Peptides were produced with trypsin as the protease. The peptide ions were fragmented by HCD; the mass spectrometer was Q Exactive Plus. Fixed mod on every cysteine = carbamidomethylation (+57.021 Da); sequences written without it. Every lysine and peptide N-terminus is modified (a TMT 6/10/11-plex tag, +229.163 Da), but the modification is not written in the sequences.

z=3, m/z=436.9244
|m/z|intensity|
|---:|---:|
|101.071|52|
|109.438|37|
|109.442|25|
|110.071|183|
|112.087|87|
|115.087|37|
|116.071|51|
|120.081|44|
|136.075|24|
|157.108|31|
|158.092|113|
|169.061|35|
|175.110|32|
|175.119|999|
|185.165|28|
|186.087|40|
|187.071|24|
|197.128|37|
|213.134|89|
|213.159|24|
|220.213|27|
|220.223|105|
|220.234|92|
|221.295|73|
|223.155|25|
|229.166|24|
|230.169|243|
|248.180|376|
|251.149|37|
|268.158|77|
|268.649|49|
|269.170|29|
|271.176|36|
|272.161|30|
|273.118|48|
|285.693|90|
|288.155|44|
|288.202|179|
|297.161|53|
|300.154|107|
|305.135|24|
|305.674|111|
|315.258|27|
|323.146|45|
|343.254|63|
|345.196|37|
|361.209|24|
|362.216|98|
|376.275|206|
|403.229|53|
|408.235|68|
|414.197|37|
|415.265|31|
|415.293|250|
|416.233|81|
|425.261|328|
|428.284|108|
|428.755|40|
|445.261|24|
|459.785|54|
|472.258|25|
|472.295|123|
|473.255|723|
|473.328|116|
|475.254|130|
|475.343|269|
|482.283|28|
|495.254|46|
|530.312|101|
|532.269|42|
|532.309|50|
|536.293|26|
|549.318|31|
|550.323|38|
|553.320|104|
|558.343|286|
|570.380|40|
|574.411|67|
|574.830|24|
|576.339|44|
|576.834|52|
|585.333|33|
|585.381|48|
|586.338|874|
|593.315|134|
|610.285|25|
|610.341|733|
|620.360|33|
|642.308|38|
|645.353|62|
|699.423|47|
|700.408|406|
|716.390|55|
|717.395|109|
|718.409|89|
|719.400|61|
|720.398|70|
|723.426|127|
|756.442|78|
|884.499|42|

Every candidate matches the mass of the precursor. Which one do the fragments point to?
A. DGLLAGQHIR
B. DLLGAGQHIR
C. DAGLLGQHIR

Answer: C, DAGLLGQHIR. b and y ions matched: 11 for A, 11 for B and 16 for C.

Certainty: very high
Peak assignments: imm(Q) = 101.071; imm(H) = 110.071; imm(R-NH3) = 112.087; y1-H2O = 157.108; y1-NH3 = 158.092; y1 = 175.119; internal GQ = 186.087; y3++ = 213.134; internal HI-CO = 223.155; cleaved tag = 230.169; internal HI = 251.149; y4-NH3++ = 268.649; y2-NH3 = 271.176; y2 = 288.202; y5-NH3++ = 297.161; y5++ = 305.674; internal GQH = 323.146; b1 = 345.196; y6++ = 362.216; y3-NH3 = 408.235; b2 = 416.233; y3 = 425.261; a3 = 445.261; b3 = 473.255; y4-NH3 = 536.293; y4 = 553.320; a4 = 558.343; b4 = 586.338; y5-NH3 = 593.315; y5 = 610.341; b5 = 699.423; y6 = 723.426; b6 = 756.442; b7 = 884.499